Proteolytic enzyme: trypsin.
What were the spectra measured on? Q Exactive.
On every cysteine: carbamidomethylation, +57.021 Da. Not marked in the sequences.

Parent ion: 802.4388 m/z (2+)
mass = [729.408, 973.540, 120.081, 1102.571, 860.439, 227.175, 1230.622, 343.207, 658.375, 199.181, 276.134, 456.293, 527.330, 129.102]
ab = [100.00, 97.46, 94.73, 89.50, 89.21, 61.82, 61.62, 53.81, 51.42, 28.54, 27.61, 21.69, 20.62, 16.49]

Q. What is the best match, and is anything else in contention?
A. {"LLFQELMAMAIAPR": "99%"}

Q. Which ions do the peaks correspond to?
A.
y7: 729.41
y9: 973.54
imm F: 120.08
y10: 1102.57
y8: 860.44
b2: 227.18
y11: 1230.62
y3: 343.21
y6: 658.38
a2: 199.18
int. FQ: 276.13
y4: 456.29
y5: 527.33

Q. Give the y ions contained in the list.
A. y3, y4, y5, y6, y7, y8, y9, y10 and y11.

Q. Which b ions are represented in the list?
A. b2.